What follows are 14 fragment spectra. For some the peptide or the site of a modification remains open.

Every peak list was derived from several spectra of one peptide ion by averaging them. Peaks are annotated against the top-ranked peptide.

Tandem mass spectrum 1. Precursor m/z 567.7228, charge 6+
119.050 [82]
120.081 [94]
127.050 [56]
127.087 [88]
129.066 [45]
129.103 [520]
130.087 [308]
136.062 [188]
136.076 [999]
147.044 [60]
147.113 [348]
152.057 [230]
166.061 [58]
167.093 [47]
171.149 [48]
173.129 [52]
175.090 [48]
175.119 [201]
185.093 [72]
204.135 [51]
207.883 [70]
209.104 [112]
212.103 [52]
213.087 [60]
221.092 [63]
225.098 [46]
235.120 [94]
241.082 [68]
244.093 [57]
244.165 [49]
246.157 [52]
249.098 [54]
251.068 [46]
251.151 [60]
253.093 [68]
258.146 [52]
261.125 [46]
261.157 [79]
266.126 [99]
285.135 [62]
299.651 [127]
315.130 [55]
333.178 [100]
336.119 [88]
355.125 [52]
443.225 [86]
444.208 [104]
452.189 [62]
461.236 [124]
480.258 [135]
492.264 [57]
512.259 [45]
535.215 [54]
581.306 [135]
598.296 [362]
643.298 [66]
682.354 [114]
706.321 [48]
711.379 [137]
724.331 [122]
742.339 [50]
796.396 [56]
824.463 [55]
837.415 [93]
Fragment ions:
y1	147.113
y2	204.135
y3	261.157
y5	512.259
y6	643.298
b2	221.092
b3	336.119
b5	535.215
y1-H2O	129.103
y1-NH3	130.087
int(DQA)	315.130
immonium Y	136.076
Sequence: YGDQAMAGMDHSQMMGHM(ox)GHGNM(ox)NHMNHGGK
Reliability: long shot, 10%
Other candidates: YGDQAMAGMDHSQM(ox)MGHMGHGNM(ox)NHMNHGGK (long shot, 5%); YGDQAMAGMDHSQMM(ox)GHMGHGNM(ox)NHMNHGGK (long shot, 5%); YGDQAMAGM(ox)DHSQMMGHMGHGNM(ox)NHMNHGGK (long shot, 5%)

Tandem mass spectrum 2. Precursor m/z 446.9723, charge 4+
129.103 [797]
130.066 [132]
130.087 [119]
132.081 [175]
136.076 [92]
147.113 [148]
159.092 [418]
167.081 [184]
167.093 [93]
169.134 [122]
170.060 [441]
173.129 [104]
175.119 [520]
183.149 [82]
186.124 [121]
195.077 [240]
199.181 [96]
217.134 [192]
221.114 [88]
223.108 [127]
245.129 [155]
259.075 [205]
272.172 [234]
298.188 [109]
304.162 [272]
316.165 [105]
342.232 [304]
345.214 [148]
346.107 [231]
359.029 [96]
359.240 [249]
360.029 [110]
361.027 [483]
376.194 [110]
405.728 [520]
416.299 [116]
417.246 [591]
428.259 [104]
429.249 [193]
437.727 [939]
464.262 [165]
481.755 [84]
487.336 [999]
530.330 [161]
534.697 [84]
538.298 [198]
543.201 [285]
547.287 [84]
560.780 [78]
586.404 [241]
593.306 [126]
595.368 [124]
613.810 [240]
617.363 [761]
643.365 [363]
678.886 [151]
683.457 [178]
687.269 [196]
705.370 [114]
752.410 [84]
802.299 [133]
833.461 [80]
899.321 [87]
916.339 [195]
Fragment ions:
y1	147.113
y3	416.299
y4	487.336
y5	586.404
y6	683.457
y6^2+	342.232
y1-H2O	129.103
y1-NH3	130.087
b9-NH3^2+	543.201
immonium W	159.092
Sequence: WN(deam)NNRN(deam)GEDPVAIRK
Reliability: toss-up, 45%
Other candidates: WNN(deam)NRN(deam)GEDPVAIRK (long shot, 15%); WNNN(deam)RN(deam)GEDPVAIRK (long shot, 10%); WN(deam)N(deam)NRNGEDPVAIRK (long shot, 10%)

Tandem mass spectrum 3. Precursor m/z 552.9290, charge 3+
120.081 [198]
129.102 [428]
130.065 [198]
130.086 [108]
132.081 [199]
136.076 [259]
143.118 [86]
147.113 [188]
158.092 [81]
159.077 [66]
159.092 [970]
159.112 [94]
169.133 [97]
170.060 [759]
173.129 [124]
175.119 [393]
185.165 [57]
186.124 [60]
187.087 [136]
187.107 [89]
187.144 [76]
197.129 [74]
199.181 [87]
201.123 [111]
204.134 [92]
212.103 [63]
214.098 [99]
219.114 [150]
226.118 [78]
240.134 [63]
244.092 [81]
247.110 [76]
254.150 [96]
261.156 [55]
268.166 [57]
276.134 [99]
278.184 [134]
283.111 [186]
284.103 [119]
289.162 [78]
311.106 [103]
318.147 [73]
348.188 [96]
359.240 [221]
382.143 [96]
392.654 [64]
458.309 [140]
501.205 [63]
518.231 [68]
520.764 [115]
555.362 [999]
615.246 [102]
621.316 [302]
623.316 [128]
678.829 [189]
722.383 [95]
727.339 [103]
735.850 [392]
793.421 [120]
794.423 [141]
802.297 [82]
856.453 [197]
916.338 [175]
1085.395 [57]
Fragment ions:
y1	175.119
y3	359.240
y4	458.309
y5	555.362
y5^2+	278.184
y8	856.453
y11^2+	621.316
y12^2+	678.829
y13^2+	735.850
y1-NH3	158.092
y13-NH3^2+	727.339
b2-NH3	284.103
b6-NH3^2+	392.654
b9-NH3	1085.395
int(PV-CO)	169.133
int(PV)	197.129
int(PVA)	268.166
int(N(deam)NRN(deam))	501.205
immonium W	159.092
Sequence: WNN(deam)NRN(deam)GEDPVAIR
Reliability: likely, 80%
Other candidates: WNN(deam)N(deam)RNGEDPVAIR (long shot, 10%); WNNN(deam)RN(deam)GEDPVAIR (long shot, 5%)
Taxon: Escherichia coli

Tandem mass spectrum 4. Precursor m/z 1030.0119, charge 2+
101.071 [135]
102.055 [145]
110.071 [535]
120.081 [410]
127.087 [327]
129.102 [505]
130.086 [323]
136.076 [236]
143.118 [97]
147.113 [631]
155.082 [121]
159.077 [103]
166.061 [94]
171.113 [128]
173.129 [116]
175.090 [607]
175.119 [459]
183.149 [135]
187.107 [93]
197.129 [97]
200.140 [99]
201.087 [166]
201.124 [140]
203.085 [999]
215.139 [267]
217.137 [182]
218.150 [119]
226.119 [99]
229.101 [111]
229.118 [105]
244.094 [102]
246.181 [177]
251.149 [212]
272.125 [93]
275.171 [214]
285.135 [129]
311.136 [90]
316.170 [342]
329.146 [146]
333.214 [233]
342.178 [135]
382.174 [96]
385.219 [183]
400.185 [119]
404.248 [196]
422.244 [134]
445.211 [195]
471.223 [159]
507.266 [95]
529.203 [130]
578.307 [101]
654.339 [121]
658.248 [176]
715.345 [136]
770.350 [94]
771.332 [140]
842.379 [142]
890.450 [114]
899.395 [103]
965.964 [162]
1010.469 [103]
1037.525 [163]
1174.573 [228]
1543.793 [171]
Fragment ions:
y1	147.113
y2	246.181
y3	333.214
y4	404.248
y8	890.450
y9	1037.525
y10	1174.573
b2	203.085
b3	316.170
b4	445.211
b8	715.345
y1-H2O	129.102
y1-NH3	130.086
a2	175.090
int(AV-CO)	143.118
int(AS)	159.077
int(AV)	171.113
int(SV)	187.107
int(EA)	201.087
int(HF)	285.135
int(EAGA)	329.146
int(HFED)	529.203
immonium E	102.055
immonium H	110.071
immonium F	120.081
Sequence: AMIEAGAAAVHFEDQ(deam)LASVK
Reliability: near certain, 99%
Taxon: Escherichia coli

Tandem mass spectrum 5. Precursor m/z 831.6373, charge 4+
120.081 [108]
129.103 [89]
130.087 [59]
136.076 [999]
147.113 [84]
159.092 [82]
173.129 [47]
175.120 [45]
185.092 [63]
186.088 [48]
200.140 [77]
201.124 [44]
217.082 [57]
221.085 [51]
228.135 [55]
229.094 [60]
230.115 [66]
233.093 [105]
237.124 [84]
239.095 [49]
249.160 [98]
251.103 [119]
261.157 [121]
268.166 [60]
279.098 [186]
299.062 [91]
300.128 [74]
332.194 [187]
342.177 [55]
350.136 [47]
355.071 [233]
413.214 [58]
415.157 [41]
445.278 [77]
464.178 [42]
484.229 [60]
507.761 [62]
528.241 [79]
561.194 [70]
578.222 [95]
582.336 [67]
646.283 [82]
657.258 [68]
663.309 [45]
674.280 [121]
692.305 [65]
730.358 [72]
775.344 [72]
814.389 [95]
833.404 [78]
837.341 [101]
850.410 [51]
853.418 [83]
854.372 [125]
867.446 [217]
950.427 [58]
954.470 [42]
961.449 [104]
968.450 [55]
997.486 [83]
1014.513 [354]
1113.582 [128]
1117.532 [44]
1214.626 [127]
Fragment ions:
y1	147.113
y2	261.157
y3	332.194
y4	445.278
y5	582.336
y8	867.446
y9	1014.513
y9^2+	507.761
y10	1113.582
y11	1214.626
b2	279.098
b3	350.136
b4	464.178
b5	578.222
b7	854.372
y1-H2O	129.103
y1-NH3	130.087
y9-NH3	997.486
b5-NH3	561.194
b6-NH3	674.280
b7-NH3	837.341
b8-NH3	950.427
a2	251.103
int(TV-CO)	173.129
int(AN)	186.088
int(NI-CO)	200.140
int(TV)	201.124
int(SE)	217.082
int(NI)	228.135
int(NN)	229.094
int(TQ)	230.115
int(ANN)	300.128
int(NNI)	342.177
int(ANNI)	413.214
int(DANN)	415.157
immonium F	120.081
immonium Y	136.076
Sequence: YDANNIYLATTYSETQNM(ox)TVFGNNHIANK
Reliability: near certain, 99%

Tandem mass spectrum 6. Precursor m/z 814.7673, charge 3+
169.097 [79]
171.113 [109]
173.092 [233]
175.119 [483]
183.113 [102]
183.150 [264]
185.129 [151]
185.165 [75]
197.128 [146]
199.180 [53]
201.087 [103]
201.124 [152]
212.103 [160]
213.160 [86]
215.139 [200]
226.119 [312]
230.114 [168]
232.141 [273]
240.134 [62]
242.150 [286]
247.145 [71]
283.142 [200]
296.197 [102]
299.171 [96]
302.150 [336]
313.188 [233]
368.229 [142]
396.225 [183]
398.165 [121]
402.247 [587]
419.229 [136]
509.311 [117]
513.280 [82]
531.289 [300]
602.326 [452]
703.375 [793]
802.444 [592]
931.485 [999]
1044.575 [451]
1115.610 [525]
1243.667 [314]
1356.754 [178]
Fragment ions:
y1	175.119
y2	232.141
y4	402.247
y5	531.289
y6	602.326
y7	703.375
y8	802.444
y9	931.485
y10	1044.575
y11	1115.610
y12	1243.667
y13	1356.754
y5-H2O	513.280
int(GI)	171.113
int(TA)	173.092
int(VT-H2O)	183.113
int(AI)	185.129
int(AE)	201.087
int(VT)	201.124
int(PQ)	226.119
int(IQ)	242.150
int(FV)	247.145
int(PQG)	283.142
int(QGI)	299.171
int(IQA)	313.188
int(PQGI)	396.225
int(DPQG)	398.165
int(PQGII)	509.311
Sequence: (cm)-ATFVVDPQGIIQAIEVTAEGIGR
Reliability: near certain, 99%
Taxon: Escherichia coli

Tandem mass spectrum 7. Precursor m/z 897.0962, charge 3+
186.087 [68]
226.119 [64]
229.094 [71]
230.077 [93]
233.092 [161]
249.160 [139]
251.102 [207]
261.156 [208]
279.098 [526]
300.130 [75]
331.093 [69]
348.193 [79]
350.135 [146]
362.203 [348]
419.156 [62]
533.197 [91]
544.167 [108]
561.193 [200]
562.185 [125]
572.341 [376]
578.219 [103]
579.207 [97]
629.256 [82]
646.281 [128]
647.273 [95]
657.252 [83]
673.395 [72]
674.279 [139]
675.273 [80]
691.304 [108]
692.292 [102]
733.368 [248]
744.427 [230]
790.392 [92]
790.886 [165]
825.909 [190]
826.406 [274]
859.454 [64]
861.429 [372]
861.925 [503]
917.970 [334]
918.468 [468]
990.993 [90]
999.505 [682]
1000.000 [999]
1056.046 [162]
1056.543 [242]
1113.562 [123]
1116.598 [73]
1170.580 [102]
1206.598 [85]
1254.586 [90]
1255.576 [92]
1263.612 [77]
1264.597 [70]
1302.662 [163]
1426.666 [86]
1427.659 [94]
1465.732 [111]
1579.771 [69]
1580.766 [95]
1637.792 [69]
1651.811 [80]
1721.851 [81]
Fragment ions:
y2	261.156
y3	362.203
y5	572.341
y6	673.395
y7	744.427
y8	859.454
y10	1116.598
y12	1302.662
y13	1465.732
y13^2+	733.368
y14	1579.771
y14^2+	790.392
y15^2+	825.909
y16	1721.851
y16^2+	861.429
y17^2+	917.970
y18^2+	999.505
y19^2+	1056.046
y20^2+	1113.562
y21^2+	1170.580
y23^2+	1263.612
b2	279.098
b3	350.135
b5	579.207
b6	692.292
y18-NH3^2+	990.993
b5-H2O	561.193
b5-NH3	562.185
b6-H2O	674.279
a2	251.102
int(AN)	186.087
int(NN(deam))	230.077
int(YLA)	348.193
b6-H2O 13C	675.273
y14^2+ 13C	790.886
y15^2+ 13C	826.406
y16^2+ 13C	861.925
y17^2+ 13C	918.468
y18^2+ 13C	1000.000
y19^2+ 13C	1056.543
y14 13C	1580.766
Sequence: YDANN(deam)IYLAANYGETRN(deam)ATPITNK
Reliability: likely, 75%
Other candidates: YDANNIYLAAN(deam)YGETRN(deam)ATPITNK (long shot, 15%); YDAN(deam)NIYLAANYGETRN(deam)ATPITNK (long shot, 5%)
Taxon: Escherichia coli

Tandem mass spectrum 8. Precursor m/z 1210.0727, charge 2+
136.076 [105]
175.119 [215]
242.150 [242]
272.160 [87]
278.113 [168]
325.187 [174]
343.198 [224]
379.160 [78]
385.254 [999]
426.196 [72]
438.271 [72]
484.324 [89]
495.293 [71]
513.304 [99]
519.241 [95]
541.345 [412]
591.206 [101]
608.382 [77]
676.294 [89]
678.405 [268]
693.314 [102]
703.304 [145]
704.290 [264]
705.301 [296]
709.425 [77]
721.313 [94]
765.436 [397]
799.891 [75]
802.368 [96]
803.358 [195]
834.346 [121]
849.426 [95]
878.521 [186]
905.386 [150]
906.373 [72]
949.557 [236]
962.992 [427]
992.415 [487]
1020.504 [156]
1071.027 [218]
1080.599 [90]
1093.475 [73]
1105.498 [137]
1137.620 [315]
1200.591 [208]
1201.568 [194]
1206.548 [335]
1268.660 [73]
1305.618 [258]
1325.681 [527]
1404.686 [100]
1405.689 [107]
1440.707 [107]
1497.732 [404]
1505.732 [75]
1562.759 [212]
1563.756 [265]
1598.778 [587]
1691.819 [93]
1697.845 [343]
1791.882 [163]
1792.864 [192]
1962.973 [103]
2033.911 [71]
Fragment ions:
y1	175.119
y3	385.254
y4	484.324
y5	541.345
y6	678.405
y7	765.436
y8	878.521
y9	949.557
y10	1080.599
y11	1137.620
y12	1268.660
y13	1325.681
y14	1440.707
y15	1497.732
y16	1598.778
y16^2+	799.891
y17	1697.845
y17^2+	849.426
y20^2+	962.992
y21^2+	1020.504
y22^2+	1071.027
b6-H2O	591.206
b7-H2O	704.290
b8-H2O	803.358
b9-NH3	905.386
prec-NH3^2+	1201.568
int(ALS)	272.160
immonium Y	136.076
Sequence: YN(deam)TN(deam)GGIVTGDGMGMALSHGVPLR
Reliability: near certain, 99%
Taxon: Escherichia coli

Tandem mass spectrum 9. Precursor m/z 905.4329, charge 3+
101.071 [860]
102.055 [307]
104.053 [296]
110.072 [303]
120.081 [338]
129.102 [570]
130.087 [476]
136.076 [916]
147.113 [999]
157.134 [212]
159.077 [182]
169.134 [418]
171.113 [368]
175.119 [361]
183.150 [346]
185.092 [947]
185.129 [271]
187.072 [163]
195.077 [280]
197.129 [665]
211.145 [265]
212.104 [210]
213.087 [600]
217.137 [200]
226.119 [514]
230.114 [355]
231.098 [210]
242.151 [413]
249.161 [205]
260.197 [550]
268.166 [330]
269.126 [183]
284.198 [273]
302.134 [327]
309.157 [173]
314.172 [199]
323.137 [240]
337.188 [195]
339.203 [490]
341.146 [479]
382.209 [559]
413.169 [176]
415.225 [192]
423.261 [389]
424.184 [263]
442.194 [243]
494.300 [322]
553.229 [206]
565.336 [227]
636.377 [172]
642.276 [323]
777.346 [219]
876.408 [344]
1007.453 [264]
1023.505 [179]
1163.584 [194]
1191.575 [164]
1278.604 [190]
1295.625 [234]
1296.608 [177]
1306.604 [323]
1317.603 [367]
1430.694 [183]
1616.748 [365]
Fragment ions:
y1	147.113
y2	260.197
y3	423.261
y4	494.300
y5	565.336
y6	636.377
y9	1023.505
y13	1295.625
b2	213.087
b3	341.146
b4	442.194
b7	777.346
b8	876.408
b9	1007.453
b12	1306.604
y1-H2O	129.102
y1-NH3	130.087
b2-H2O	195.077
b3-H2O	323.137
b4-H2O	424.184
a2	185.092
a12	1278.604
int(AI-CO)	157.134
int(SA)	159.077
int(IG)	171.113
int(AI)	185.129
int(GE)	187.072
int(QT-H2O)	212.104
int(PQ)	226.119
int(QT)	230.114
int(AIV)	284.198
immonium Q	101.071
immonium E	102.055
immonium M	104.053
immonium Y	136.076
y13 13C	1296.608
Sequence: DPQTEAIVMIGEIGGSAEEEAAAYIK + a sodium ion in place of a proton (+21.982 Da) (site open)
Reliability: near certain, 99%
Taxon: Escherichia coli

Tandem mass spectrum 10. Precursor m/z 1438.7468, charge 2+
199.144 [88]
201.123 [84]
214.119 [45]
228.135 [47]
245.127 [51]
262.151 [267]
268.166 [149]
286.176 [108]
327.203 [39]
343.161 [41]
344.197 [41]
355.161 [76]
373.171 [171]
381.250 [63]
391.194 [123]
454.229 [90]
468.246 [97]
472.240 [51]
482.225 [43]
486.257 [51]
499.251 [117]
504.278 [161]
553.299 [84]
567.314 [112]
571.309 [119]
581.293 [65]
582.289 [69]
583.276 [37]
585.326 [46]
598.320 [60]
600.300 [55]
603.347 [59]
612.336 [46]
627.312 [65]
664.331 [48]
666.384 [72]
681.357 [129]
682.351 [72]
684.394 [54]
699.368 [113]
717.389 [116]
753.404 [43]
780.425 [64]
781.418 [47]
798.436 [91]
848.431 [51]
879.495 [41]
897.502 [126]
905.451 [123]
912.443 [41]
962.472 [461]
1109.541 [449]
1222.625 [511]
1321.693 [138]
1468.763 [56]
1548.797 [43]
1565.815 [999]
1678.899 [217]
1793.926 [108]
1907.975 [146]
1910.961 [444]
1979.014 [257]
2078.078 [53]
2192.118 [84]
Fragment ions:
y2	262.151
y3	391.194
y4	504.278
y5	603.347
y6	717.389
y7	848.431
y8	905.451
y9	962.472
y10	1109.541
y11	1222.625
y12	1321.693
y13	1468.763
y14	1565.815
y15	1678.899
y16	1793.926
b2	199.144
b3	286.176
b6	571.309
b7	684.394
b8	798.436
b9	897.502
y2-NH3	245.127
y14-NH3	1548.797
b3-H2O	268.166
b4-H2O	381.250
b6-H2O	553.299
b7-H2O	666.384
b8-H2O	780.425
b9-H2O	879.495
int(SI)	201.123
int(NV)	214.119
int(IN)	228.135
int(INV)	327.203
int(DIN)	343.161
int(PFV)	344.197
int(SIGD)	373.171
b8-H2O 13C	781.418
Sequence: VVSIGDINVAN(deam)DLPFVLFGGMNVLESR
Reliability: likely, 80%
Other candidates: VVSIGDIN(deam)VANDLPFVLFGGMNVLESR (long shot, 20%)
Taxon: Escherichia coli

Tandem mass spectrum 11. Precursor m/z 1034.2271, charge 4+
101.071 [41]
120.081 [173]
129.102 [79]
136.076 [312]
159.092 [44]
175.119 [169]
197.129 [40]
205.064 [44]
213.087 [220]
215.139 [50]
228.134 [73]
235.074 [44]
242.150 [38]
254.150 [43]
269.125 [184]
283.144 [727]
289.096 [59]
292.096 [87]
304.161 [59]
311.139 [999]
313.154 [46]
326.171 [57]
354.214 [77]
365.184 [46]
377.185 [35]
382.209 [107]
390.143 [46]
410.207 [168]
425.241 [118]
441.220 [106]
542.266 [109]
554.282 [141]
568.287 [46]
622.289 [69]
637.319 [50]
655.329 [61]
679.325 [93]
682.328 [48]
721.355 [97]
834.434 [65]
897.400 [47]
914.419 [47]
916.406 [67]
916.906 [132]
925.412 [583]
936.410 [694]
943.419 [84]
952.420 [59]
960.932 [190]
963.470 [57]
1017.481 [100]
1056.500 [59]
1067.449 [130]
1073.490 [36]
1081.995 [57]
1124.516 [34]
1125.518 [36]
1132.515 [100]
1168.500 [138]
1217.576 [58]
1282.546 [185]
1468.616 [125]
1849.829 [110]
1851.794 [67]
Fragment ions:
y1	175.119
y2	304.161
y3	441.220
y4	542.266
y5	679.325
y7	936.410
y8	1067.449
y9	1168.500
y10	1282.546
y11	1468.616
y15	1849.829
y15^2+	925.412
y16^2+	960.932
y17^2+	1017.481
y18^2+	1081.995
y19^2+	1132.515
y21^2+	1217.576
b2	311.139
b3	410.207
b5	622.289
b6	721.355
b7	834.434
b8	963.470
y15-H2O^2+	916.406
y15-NH3^2+	916.906
y16-NH3^2+	952.420
y18-NH3^2+	1073.490
a2	283.144
a3	382.209
int(VP)	197.129
int(M(ox)G)	205.064
int(PD)	213.087
int(LT)	215.139
int(NL)	228.134
int(SM(ox))	235.074
int(PGN)	269.125
int(SM(ox)G)	292.096
int(PDVL)	425.241
int(PDVLE)	554.282
int(PGNLW)	568.287
int(PDVLET)	655.329
int(PGNLWN)	682.328
immonium F	120.081
immonium Y	136.076
immonium W	159.092
Sequence: YFVPDVLETC(cam)Q(deam)LSM(ox)GLTELAPGNLWNTMPC(cam)HTHER
Reliability: near certain, 99%
Taxon: Escherichia coli

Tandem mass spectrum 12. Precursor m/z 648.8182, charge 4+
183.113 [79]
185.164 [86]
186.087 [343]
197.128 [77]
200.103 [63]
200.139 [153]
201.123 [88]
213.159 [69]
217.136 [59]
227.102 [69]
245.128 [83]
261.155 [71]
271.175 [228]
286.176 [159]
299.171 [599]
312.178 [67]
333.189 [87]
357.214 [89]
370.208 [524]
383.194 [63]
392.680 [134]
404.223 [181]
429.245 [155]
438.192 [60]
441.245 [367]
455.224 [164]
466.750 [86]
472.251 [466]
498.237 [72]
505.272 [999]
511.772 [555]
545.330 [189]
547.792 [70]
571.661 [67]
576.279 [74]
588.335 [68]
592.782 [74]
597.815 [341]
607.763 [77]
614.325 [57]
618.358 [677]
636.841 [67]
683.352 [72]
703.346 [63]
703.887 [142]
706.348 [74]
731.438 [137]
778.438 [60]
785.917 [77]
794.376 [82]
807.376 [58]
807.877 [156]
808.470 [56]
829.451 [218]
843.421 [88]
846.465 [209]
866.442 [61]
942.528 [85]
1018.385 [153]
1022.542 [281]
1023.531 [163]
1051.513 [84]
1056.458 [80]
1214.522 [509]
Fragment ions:
y2	312.178
y4	498.237
y6	683.352
y9	1022.542
y9^2+	511.772
y11^2+	597.815
y13^2+	703.887
y6-H2O^2+	333.189
y7-H2O	778.438
y9 13C	1023.531
Sequence: YN(deam)NALAQSC(cam)YLVTAPELGKGEHR
Reliability: toss-up, 45%
Other candidates: YNN(deam)ALAQSC(cam)YLVTAPELGKGEHR (long shot, 30%); YNNALAQ(deam)SC(cam)YLVTAPELGKGEHR (long shot, 10%)
Taxon: Escherichia coli

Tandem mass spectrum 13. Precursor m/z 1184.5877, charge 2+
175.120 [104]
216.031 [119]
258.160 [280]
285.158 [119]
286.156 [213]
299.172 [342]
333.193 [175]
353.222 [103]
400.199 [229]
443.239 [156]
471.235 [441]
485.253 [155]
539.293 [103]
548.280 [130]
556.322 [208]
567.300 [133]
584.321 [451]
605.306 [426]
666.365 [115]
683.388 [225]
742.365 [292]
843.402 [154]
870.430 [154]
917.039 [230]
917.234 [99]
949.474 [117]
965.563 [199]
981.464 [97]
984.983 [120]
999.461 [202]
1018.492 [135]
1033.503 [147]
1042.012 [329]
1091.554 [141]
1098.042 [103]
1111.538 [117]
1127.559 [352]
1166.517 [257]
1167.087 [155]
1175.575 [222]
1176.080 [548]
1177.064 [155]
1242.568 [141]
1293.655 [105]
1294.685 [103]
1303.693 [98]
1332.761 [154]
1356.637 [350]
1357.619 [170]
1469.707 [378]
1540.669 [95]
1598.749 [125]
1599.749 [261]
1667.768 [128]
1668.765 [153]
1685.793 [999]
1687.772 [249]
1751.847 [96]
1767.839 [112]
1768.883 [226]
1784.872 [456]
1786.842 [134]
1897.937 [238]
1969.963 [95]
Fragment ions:
y2	333.193
y4	548.280
y5	605.306
y6	742.365
y7	870.430
y8	999.461
y9	1127.559
y10	1242.568
y11	1356.637
y12	1469.707
y13	1598.749
y14	1685.793
y14^2+	843.402
y15	1784.872
y16	1897.937
y16^2+	949.474
y17^2+	984.983
y18^2+	1042.012
y19^2+	1091.554
b2	286.156
b3	400.199
b4	471.235
b5	584.321
b6	683.388
b18^2+	1018.492
b19^2+	1111.538
y3-H2O	443.239
y8-H2O	981.464
y14-H2O	1667.768
y14-NH3	1668.765
y15-NH3	1767.839
y18-NH3^2+	1033.503
b5-NH3	567.300
b6-NH3	666.365
a2	258.160
a5	556.322
prec-H2O^2+	1175.575
prec-NH3^2+	1176.080
int(VNA)	285.158
int(NAL)	299.172
y11 13C	1357.619
Sequence: WVNALVSELNDKEQHGSQWK
Reliability: likely, 80%
Other candidates: WVNALVSELNN(deam)KEQHGSQWK (long shot, 5%)

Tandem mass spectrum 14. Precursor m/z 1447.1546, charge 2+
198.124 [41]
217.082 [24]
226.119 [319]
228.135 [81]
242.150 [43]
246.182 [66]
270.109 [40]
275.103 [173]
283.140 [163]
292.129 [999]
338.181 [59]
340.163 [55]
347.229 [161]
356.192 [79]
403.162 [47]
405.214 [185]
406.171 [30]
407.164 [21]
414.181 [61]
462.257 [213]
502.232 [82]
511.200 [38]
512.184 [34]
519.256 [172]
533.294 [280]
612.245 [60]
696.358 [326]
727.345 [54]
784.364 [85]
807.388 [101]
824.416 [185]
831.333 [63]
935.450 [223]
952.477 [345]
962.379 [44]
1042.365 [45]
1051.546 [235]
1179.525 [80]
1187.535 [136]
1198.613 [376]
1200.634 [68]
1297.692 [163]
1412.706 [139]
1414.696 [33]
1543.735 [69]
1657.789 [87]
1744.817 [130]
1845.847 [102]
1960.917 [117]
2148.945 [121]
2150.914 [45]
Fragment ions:
y2	246.182
y3	347.229
y4	462.257
y5	533.294
y6	696.358
y7	824.416
y8	952.477
y9	1051.546
y10	1198.613
y11	1297.692
y12	1412.706
y13	1543.735
y14	1657.789
y15	1744.817
y17	1960.917
y19	2148.945
y21^2+	1187.535
b2	292.129
b3	405.214
y7-NH3	807.388
y8-NH3	935.450
b2-NH3	275.103
b4-H2O	502.232
b6-H2O	727.345
b7-H2O	784.364
int(PQ-CO)	198.124
int(DT)	217.082
int(PQ)	226.119
int(VQ)	228.135
int(QL)	242.150
int(PQG)	283.140
int(VQQ)	356.192
int(PQGM)	414.181
int(VQQY)	519.256
Sequence: YQLN(deam)PQGMDTSNMDVFVQQYADTVK
Reliability: likely, 75%
Other candidates: YQLNPQ(deam)GMDTSNMDVFVQQYADTVK (long shot, 25%)
Taxon: Escherichia coli

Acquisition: The sample material stems from Escherichia coli. Fragmented by HCD.